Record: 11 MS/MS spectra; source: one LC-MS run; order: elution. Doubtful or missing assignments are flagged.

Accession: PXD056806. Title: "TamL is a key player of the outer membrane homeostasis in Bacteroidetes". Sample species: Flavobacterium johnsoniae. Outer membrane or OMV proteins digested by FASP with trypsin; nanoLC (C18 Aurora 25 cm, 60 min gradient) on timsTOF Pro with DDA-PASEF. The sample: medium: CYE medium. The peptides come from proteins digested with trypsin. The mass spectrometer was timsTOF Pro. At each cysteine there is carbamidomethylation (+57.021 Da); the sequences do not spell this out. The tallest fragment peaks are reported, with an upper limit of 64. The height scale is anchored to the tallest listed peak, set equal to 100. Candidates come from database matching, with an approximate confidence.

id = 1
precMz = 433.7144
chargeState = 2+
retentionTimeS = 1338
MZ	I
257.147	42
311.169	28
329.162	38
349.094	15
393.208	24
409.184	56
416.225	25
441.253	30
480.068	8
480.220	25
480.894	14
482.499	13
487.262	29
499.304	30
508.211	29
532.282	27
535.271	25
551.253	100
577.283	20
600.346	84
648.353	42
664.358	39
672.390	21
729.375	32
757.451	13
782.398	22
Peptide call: MAIAASM(+15.99)R
How sure: medium
Close rivals: M(+15.99)AIAASMR (very low)
Protein: Small ribosomal subunit protein uS3 (rpsC, A5FMZ4)
Position in protein: 135-142
Ions assigned (best match): {"409.184": "y3", "416.225": "y4-CH4SO", "480.220": "y4", "487.262": "y5-CH4SO", "551.253": "y5", "600.346": "y6-CH4SO"}

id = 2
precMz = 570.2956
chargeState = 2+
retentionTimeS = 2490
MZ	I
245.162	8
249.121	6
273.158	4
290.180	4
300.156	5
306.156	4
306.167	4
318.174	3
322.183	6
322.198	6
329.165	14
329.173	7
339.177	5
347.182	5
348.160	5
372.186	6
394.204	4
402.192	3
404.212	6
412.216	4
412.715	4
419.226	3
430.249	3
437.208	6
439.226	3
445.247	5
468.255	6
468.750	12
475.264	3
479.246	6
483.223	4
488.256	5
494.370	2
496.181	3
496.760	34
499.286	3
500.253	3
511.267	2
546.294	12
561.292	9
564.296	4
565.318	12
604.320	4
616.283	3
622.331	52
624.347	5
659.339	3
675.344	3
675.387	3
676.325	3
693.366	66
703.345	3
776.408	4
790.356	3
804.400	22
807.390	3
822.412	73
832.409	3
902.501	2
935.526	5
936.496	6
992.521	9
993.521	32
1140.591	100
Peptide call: FGIENFREK
How sure: fairly high
Close rivals: -
Protein: Glycosyl transferase family 1 domain-containing protein (BKM63_02955, A0A1J7CU65)
Position in protein: 380-388
Ions assigned: {"300.156": "internal-GIE", "347.182": "y5^2+", "468.255": "y7^2+", "488.256": "y8-NH3^2+", "496.760": "y8^2+", "561.292": "p-H2O^2+", "675.344": "y5-H2O", "693.366": "y5", "804.400": "y6-H2O", "822.412": "y6", "992.521": "y8"}

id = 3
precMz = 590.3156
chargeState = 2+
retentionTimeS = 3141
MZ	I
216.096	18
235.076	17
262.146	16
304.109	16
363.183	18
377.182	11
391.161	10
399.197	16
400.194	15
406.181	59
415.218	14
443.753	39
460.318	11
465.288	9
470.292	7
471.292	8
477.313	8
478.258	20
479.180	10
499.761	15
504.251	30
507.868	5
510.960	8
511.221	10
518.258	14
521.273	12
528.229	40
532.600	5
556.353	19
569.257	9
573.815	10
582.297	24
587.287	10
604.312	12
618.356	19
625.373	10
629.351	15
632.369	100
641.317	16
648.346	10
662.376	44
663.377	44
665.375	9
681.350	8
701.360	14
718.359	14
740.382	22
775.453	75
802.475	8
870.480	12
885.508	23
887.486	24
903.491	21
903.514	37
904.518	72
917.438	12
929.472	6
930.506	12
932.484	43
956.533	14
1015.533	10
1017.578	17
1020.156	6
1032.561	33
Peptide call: FEQLSDTLVK
How sure: high
Close rivals: -
Protein: Chaperone protein DnaK (dnaK, A5FGL1)
Position in protein: 299-308
Ions assigned: {"377.182": "a3", "443.753": "y8-NH3^2+", "460.318": "y4", "518.258": "b4", "587.287": "b5-H2O", "662.376": "y6", "775.453": "y7", "885.508": "y8-H2O", "903.514": "y8", "917.438": "b8-NH3", "1015.533": "y9-NH3", "1032.561": "y9"}

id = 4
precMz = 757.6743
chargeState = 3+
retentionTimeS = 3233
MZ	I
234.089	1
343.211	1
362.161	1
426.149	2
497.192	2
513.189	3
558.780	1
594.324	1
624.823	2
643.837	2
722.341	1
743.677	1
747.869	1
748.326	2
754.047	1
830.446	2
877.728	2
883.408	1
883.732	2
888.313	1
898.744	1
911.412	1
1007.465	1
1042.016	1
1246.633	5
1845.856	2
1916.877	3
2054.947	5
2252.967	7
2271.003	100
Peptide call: CGHAAMMEHPQEFNEILEK
How sure: fairly high
Close rivals: -
Protein: Pimeloyl-ACP methyl ester carboxylesterase (SAMN05444388_10199, A0A1M5FTS3)
Position in protein: 229-247
Ions assigned: {"426.149": "b4", "497.192": "b5", "513.189": "b9^2+", "747.869": "y12-H2O^2+", "888.313": "b8", "1246.633": "y10", "1845.856": "y15", "1916.877": "y16", "2271.003": "p"}

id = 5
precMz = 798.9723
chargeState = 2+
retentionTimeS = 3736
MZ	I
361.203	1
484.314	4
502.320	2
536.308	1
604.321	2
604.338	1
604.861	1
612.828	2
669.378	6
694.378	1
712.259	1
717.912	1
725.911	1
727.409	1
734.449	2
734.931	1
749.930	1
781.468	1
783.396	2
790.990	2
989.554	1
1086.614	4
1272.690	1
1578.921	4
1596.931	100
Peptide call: ETPARLDAIKEILK
How sure: fairly high
Close rivals: -
Ions assigned: {"484.314": "y4-H2O", "502.320": "y4", "604.321": "b11-NH3^2+", "612.828": "b11^2+", "669.378": "b12^2+", "725.911": "b13^2+", "734.449": "y13^2+", "783.396": "b7", "1596.931": "p"}

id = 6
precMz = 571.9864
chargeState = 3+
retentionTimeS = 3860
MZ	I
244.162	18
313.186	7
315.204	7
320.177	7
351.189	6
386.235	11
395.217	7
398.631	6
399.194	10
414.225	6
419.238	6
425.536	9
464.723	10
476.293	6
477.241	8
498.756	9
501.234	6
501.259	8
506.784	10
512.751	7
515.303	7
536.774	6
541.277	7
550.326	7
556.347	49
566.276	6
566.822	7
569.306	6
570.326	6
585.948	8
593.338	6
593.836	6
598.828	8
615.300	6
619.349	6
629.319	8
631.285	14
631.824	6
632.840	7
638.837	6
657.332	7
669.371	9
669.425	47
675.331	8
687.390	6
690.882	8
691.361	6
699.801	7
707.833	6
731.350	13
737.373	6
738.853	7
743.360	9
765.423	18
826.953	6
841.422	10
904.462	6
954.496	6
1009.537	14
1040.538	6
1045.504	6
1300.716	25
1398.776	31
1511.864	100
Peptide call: AMLVNKDCIIGLAAPK
How sure: high
Close rivals: -
Protein: Homogentisate 1,2-dioxygenase (SAMN05444388_10987, A0A1M5S2T9)
Position in protein: 93-108
Ions assigned: {"244.162": "y2", "313.186": "internal-GLAA", "315.204": "y3", "386.235": "y4", "556.347": "y6", "593.338": "y11^2+", "593.836": "y11^2+ M+1", "669.425": "y7", "690.882": "y13-H2O^2+", "691.361": "b13-H2O^2+", "1040.538": "y10-NH3", "1045.504": "b9", "1398.776": "y13", "1511.864": "y14"}

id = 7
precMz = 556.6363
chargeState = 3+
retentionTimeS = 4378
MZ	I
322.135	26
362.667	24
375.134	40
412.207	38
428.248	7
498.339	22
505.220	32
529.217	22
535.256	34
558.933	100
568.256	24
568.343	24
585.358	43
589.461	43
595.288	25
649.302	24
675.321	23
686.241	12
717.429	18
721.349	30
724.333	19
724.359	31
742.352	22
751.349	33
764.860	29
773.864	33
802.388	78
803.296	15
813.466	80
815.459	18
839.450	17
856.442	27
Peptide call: FENHLTIPMSPLIR
How sure: low
Close rivals: -
Ions assigned: {"362.667": "b6-H2O^2+", "498.339": "y4", "568.343": "y5-NH3", "724.333": "b6-H2O", "742.352": "b6", "813.466": "y7"}

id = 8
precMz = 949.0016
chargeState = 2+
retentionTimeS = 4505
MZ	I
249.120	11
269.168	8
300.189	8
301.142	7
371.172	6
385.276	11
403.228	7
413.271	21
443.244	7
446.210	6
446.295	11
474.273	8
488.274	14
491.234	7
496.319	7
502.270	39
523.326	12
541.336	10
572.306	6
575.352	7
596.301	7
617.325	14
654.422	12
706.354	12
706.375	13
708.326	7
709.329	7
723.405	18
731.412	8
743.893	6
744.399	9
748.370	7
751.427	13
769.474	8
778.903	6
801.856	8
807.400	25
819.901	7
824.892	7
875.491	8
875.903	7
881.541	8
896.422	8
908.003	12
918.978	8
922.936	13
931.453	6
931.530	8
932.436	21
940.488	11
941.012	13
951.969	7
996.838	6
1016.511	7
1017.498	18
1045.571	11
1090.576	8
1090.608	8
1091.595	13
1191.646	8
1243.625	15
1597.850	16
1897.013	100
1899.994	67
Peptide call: M(+15.99)GLALGFTPGNVNYIVSK
How sure: fairly high
Close rivals: -
Protein: Tellurite resistance protein TerB (SAMN05444388_11152, A0A1M5TAX4)
Position in protein: 103-120
Ions assigned: {"300.189": "internal-IVS", "371.172": "b4-H2O", "446.295": "y4", "474.273": "a5", "488.274": "y9-H2O^2+", "502.270": "b5", "706.354": "b7", "706.375": "y6-NH3", "723.405": "y6", "807.400": "b8", "875.491": "y17^2+", "940.488": "p-NH3^2+", "1090.576": "y10", "1191.646": "y11"}

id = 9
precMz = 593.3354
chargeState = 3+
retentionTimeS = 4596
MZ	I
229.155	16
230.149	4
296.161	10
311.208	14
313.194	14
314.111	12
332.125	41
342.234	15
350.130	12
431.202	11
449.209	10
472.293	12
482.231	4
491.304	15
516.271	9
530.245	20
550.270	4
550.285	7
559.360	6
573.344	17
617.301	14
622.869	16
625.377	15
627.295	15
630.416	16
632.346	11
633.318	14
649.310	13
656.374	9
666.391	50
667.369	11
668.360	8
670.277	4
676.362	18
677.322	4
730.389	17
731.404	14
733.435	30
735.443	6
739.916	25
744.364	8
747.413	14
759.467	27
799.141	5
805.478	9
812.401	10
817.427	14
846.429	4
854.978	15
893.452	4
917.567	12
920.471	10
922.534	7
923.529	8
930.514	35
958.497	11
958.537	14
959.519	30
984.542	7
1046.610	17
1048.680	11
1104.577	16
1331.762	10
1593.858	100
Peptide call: ALDFSVVELASRPVFK
How sure: high
Close rivals: -
Protein: Transcription-repair-coupling factor (mfd, A5FKM8)
Position in protein: 302-317
Ions assigned: {"472.293": "y4-H2O", "573.344": "y10^2+", "622.869": "y11^2+", "633.318": "b6", "666.391": "y12^2+", "731.404": "y13-NH3^2+", "733.435": "y6", "739.916": "y13^2+", "917.567": "y8", "1046.610": "y9", "1331.762": "y12", "1593.858": "y14"}

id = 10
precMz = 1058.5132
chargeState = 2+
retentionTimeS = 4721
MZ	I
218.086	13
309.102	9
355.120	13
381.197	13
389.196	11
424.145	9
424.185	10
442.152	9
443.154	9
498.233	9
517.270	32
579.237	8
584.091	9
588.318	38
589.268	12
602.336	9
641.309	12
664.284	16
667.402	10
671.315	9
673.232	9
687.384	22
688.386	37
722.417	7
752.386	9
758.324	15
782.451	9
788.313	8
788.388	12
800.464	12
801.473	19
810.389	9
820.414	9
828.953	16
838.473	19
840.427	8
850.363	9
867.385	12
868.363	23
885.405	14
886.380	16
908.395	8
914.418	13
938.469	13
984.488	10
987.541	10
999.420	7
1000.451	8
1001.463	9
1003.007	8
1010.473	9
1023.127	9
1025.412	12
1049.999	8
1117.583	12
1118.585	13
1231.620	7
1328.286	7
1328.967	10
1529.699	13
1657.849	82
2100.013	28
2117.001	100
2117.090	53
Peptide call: DESQPNTLNMWIVADNLR
How sure: fairly high
Close rivals: -
Protein: Aspartate-semialdehyde dehydrogenase (asd, A0A1J7BVL8)
Position in protein: 292-309
Ions assigned: {"442.152": "b4-H2O", "517.270": "y4", "588.318": "y5", "671.315": "internal-PNTLNM", "687.384": "y6", "782.451": "y7-H2O", "800.464": "y7", "820.414": "y14-NH3^2+", "867.385": "b8-H2O", "868.363": "b8-NH3", "885.405": "b8", "999.420": "b9", "1049.999": "p-NH3^2+", "1117.583": "y9", "1118.585": "y9 M+1", "1231.620": "y10"}

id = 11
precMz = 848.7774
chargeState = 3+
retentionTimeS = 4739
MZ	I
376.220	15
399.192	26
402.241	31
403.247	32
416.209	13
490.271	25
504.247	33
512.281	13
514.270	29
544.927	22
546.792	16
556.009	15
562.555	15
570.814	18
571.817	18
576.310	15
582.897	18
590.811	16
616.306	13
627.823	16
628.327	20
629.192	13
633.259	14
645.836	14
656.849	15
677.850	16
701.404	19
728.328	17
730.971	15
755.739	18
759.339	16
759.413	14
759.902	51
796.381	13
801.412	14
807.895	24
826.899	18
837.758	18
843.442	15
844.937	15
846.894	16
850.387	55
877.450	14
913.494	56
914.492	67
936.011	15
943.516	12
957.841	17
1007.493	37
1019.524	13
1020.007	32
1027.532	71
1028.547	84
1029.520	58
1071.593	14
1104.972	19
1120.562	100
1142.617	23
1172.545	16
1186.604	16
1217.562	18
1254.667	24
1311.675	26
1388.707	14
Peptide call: YVINTSTNNIIGNINPDWIGGIR
How sure: high
Close rivals: -
Protein: SusC-like TonB-dependent receptor (Fjoh_0403, A5FMY7)
Position in protein: 882-904
Ions assigned: {"376.220": "b3", "402.241": "y4", "490.271": "b4", "514.270": "y9^2+", "570.814": "y10^2+", "627.823": "y11^2+", "628.327": "y11^2+ M+1", "701.404": "y6", "913.494": "y8", "1007.493": "b9", "1019.524": "y19-NH3^2+", "1027.532": "y9", "1120.562": "b10", "1254.667": "y11", "1311.675": "y12"}